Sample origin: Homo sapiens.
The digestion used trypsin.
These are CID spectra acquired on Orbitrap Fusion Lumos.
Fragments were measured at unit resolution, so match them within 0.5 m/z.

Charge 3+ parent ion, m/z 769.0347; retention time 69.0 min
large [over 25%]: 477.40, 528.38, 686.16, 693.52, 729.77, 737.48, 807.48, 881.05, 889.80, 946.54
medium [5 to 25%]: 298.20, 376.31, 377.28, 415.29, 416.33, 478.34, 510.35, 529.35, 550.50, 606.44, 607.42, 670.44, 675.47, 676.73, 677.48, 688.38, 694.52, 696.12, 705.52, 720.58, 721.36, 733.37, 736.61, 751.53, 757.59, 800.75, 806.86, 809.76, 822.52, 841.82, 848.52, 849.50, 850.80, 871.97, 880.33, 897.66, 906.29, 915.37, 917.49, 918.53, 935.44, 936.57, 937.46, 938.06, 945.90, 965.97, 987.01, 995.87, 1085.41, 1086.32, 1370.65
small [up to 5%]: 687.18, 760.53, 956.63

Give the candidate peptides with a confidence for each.
TTIVIC(cam)C(cam)SPSSYNESETK(tmt) (very high)

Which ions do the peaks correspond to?
b3-H2O = 298.20 | y1 = 376.31 | y1 isotope = 377.28 | b4 = 415.29 | b4 isotope = 416.33 | y2 = 477.40 | y2 isotope = 478.34 | b5-H2O = 510.35 | b5 = 528.38 | b5 isotope = 529.35 | y7++ = 550.50 | y3 = 606.44 | y3 isotope = 607.42 | b6-H2O = 670.44 | y4-H2O = 675.47 | y10++ = 686.16 | b6 = 688.38 | y4 = 693.52 | y4 isotope = 694.52 | y11-H2O++ = 720.58 | y11++ = 729.77 | b13-H2O++ = 733.37 | b14++ = 806.86 | y12++ = 809.76 | y5 = 822.52 | b7 = 848.52 | b15++ = 850.80 | y13++ = 889.80 | b16++ = 915.37 | b8-H2O = 917.49 | b8 = 935.44 | y6 = 936.57 | y14++ = 945.90 | b17-H2O++ = 956.63 | y15++ = 995.87 | y10 = 1370.65

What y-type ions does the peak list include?
y1, y2, y3, y4, y5, y6, y7, y10, y11, y12, y13, y14 and y15.